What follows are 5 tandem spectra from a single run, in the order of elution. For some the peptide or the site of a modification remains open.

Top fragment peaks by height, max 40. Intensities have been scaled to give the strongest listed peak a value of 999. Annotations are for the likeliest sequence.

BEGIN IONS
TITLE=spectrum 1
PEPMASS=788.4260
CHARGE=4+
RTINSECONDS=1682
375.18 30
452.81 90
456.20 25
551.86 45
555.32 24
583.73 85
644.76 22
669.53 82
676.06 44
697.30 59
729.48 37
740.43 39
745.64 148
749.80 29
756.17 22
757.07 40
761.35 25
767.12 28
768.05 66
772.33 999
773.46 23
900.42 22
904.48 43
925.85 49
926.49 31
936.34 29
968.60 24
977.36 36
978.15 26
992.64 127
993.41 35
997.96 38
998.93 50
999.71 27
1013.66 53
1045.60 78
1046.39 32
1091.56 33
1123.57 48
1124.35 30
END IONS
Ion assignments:
375.18	y3+
452.81	y6++
456.20	b2+
555.32	b3+
583.73	y8++
669.53	b4+
740.43	b5+
900.42	b6+
904.48	y6+
968.60	y13++
992.64	b14++ or b21+++
1045.60	y15++
1123.57	b16++
Possible sequences:
1. (+229.16)-ILVNAC(+57.02)C(+57.02)PGPVK(+229.16)TDM(+15.99)DGK(+229.16)DSIR isolated at M+1	0.98
Intensity explained: 26%
Backbone bonds with an ion: 10 of 21
Protein match: Carbonyl reductase [NADPH] 3 (CBR3, O75828)

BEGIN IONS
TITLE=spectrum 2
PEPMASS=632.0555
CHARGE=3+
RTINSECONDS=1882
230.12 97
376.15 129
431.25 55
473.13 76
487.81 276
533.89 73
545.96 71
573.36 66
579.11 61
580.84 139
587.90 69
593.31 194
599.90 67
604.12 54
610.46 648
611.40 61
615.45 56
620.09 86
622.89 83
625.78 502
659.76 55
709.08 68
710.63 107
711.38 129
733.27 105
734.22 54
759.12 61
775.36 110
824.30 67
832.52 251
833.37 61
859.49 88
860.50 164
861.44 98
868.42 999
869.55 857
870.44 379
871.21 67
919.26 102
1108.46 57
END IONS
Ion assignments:
376.15	y1+
431.25	y3++
473.13	b2+
487.81	y4++
580.84	b8++ or y6++
620.09	b3+
625.78	parent-H2O+++
711.38	y8++
733.27	b4+
734.22	b4+ isotope
775.36	y9++
861.44	y3+
919.26	b6+
Possible sequences:
1. (+229.16)-NEFLGELQK(+229.16)K(+229.16) isolated at M+1	0.90
2. (+229.16)-TEQMISIQK(+229.16)K(+229.16) isolated at M+1	0.10
Intensity explained: 28%
Backbone bonds with an ion: 7 of 9

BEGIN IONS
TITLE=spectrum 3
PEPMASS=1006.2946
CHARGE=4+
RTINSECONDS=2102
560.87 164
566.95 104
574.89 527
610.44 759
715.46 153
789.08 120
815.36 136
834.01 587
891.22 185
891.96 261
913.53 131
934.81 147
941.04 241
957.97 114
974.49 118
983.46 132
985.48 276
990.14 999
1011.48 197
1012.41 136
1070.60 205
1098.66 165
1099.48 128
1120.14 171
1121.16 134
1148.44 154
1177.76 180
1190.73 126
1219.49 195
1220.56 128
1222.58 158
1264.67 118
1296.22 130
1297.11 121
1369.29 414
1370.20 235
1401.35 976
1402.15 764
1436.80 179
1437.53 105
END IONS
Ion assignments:
566.95	y7++
574.89	b9++
610.44	b10++
715.46	b12++ or y2-H2O+
789.08	b13++
815.36	b6+
834.01	y12++
941.04	y14++
974.49	y5+
983.46	a8+
1011.48	b8+
1012.41	b8+ isotope
1070.60	b18++
1098.66	y17++
1120.14	b19++
1148.44	b9+
1177.76	b20++
1219.49	b10+
1220.56	b10+ isotope
1222.58	y19++
1296.22	y20++
1401.35	y22++
1436.80	y23++
Possible sequences:
1. (+229.16)-LVSQTGPVHAPIFTM(+15.99)SVEVDGNSFEASGPSK(+229.16)K(+229.16) isolated at M+2	0.90
Intensity explained: 57%
Backbone bonds with an ion: 12 of 31
Protein match: Interleukin enhancer-binding factor 3 (ILF3, Q12906)

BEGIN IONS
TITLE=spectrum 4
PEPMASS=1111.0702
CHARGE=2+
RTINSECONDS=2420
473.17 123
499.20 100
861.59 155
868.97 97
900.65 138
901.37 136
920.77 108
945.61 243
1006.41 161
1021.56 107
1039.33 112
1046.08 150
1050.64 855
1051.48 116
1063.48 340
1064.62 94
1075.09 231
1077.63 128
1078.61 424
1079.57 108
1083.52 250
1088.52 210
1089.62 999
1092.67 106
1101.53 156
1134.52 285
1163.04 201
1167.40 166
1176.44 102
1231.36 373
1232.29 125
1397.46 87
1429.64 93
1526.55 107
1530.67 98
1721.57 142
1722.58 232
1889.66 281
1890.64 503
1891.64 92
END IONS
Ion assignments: none
Possible sequences: none found

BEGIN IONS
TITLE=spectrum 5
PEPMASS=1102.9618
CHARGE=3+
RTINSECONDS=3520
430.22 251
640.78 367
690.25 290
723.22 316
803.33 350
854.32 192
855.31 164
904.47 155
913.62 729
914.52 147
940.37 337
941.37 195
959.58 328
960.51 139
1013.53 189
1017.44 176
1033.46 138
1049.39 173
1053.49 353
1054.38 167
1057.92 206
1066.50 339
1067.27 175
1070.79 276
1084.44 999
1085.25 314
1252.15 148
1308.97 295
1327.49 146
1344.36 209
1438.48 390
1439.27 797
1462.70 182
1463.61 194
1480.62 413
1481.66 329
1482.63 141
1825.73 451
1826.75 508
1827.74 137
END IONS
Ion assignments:
430.22	b2+
640.78	b10++
690.25	y4+
723.22	b5+
803.33	y5+
854.32	b6+
904.47	y14-H2O++
913.62	y14++
940.37	y6+
941.37	y6+ isotope
959.58	y24+++
1013.53	y16++
1053.49	y7+ or b8+
1070.79	b18++
1252.15	b21++
1308.97	b22++
1344.36	b23++
1439.27	y24++
1462.70	b12-H2O+
1463.61	b12-NH3+
1480.62	b12+
1481.66	b12+ isotope
1825.73	y14+
1826.75	y14+ isotope
Possible sequences:
1. (+229.16)-SLPPVMAQNLSIPLAFAC(+57.02)LLHLANEK(+229.16) isolated at M+1	0.90
Intensity explained: 67%
Backbone bonds with an ion: 10 of 25
Protein match: Condensin complex subunit 2 (NCAPH, Q15003)

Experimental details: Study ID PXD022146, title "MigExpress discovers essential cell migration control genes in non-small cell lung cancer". Sample species: Homo sapiens. Urea lysis, in-solution tryptic digestion, SepPAK cleanup, TMT10plex labelling, trimodal mixed-mode fractionation into 32 fractions; DDA multi-notch MS3 on Orbitrap Fusion Lumos, 1 h gradient per fraction. The sample: material: cultured cells (cell lysate); medium: RPMI with 10% FBS. Enzyme used for proteolysis: trypsin. Precursors were fragmented using CID; instrument: Orbitrap Fusion Lumos. Fragments were measured at unit resolution, so match them within 0.5 m/z.